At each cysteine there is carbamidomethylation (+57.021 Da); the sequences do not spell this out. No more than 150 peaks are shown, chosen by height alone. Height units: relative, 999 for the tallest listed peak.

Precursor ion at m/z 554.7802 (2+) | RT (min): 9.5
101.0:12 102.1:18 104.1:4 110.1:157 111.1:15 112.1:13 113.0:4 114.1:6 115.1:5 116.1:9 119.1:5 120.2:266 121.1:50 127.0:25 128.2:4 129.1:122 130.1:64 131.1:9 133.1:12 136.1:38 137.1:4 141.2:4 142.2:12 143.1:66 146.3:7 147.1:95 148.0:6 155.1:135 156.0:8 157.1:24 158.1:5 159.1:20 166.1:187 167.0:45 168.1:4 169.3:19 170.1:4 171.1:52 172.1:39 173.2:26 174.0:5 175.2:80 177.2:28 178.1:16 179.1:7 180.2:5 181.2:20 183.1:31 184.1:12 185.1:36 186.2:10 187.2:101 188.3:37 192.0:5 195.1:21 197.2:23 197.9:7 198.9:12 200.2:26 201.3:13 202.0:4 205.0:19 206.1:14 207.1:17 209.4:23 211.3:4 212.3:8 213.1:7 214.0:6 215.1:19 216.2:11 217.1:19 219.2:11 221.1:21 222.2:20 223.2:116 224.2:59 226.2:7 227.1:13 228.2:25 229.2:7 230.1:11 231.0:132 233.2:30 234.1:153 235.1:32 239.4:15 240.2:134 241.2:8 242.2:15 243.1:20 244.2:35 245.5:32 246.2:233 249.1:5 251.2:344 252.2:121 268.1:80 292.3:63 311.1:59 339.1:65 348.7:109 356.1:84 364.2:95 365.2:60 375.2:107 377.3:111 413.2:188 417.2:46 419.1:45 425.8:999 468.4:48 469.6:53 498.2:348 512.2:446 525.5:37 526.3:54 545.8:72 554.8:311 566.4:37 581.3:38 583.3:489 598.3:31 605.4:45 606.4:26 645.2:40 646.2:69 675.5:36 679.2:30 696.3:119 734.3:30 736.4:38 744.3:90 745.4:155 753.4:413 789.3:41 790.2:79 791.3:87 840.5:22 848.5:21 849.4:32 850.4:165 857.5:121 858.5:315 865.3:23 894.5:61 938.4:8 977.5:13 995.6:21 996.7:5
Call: (-17.03)-QFPGLAHEAR, firm
Precursor error: -0.3 ppm | Share of listed intensity explained: 47% | Backbone bonds with an ion: 8 of 9
Peak assignments: 110.1 immonium H; 120.2 immonium F; 157.1 y1-H2O; 175.2 y1; 228.2 y2-H2O; 231.0 a2; 246.2 y2; 339.1 b3-NH3; 348.7 y6++; 356.1 b3; 375.2 y3; 377.3 y7++; 413.2 b4; 425.8 y8++; 498.2 a5; 512.2 y4; 526.3 b5; 583.3 y5; 696.3 y6; 734.3 b7; 736.4 y7-NH3; 753.4 y7; 850.4 y8

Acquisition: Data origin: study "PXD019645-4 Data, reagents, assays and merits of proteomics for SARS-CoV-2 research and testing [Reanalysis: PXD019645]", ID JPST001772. Proteins were subjected to digestion with trypsin. Instrument for these spectra: Orbitrap Fusion Lumos. MS2 resolution: low (0.5 m/z tolerance).